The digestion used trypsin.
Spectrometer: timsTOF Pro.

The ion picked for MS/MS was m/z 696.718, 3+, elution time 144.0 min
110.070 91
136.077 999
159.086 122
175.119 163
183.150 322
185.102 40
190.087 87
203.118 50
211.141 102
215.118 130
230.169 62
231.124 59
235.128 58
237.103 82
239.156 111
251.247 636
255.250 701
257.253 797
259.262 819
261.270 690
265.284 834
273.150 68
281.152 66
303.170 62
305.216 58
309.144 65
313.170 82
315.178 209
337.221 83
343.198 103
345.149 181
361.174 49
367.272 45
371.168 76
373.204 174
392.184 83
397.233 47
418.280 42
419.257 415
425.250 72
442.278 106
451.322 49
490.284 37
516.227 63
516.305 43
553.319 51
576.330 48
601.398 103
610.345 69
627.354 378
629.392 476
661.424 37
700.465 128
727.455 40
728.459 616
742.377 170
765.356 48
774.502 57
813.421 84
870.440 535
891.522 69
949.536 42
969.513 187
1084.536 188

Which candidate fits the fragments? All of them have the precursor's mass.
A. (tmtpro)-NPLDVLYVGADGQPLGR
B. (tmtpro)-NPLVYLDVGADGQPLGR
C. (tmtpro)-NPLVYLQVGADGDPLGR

(B)
The b and y ions that match come to 10 for A, 13 for B and 8 for C.

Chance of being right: 0.99
Peak identities:
136.077 → imm Y
175.119 → y1+
305.216 → whole tag
419.257 → b1+
425.250 → y4-NH3+
442.278 → y4+
516.305 → b2+
601.398 → a3+
627.354 → y6+
629.392 → b3+
700.465 → a4+
728.459 → b4+
742.377 → y7+
813.421 → y8+
870.440 → y9+
891.522 → b5+
969.513 → y10+
1084.536 → y11+